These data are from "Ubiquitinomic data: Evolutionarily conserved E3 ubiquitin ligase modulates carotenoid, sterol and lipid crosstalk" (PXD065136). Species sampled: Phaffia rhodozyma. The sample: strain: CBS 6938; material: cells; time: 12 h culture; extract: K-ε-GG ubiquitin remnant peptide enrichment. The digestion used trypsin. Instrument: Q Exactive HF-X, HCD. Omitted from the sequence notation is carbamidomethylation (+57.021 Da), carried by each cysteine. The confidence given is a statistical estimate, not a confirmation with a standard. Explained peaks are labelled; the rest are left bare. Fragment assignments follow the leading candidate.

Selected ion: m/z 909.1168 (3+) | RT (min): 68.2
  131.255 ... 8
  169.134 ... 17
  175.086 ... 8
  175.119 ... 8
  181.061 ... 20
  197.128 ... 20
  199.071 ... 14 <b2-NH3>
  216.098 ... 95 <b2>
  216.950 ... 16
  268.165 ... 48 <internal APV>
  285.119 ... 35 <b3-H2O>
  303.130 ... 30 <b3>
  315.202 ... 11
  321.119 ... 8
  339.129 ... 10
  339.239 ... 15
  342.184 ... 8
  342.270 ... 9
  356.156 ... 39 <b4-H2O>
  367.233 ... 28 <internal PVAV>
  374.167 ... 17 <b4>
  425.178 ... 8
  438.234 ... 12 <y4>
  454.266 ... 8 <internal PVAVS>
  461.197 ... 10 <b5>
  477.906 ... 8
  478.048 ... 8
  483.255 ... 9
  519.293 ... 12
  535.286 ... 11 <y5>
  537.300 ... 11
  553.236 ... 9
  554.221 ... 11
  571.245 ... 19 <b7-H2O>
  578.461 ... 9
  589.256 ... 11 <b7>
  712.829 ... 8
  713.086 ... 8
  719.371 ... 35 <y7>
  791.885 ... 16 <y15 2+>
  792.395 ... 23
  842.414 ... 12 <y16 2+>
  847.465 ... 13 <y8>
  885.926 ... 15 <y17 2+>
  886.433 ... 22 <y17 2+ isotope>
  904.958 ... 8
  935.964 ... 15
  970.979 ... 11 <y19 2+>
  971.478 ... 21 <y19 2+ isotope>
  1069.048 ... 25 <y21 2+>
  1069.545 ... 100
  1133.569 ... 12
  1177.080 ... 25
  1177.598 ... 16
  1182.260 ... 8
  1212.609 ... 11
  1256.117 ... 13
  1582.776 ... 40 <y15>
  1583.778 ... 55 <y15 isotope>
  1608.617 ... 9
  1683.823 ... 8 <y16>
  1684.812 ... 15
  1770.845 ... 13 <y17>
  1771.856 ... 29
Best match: SQSASGAPVAVSTPSTSSFEKPSPFGSK (probable)
Modified residues: none | Formula: C118H185N31O43 | Precursor error: +1.6 ppm | Explained intensity: 55% | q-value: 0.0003 | Protein's organism: Phaffia rhodozyma | Precursor neutral mass: 2724.329 Da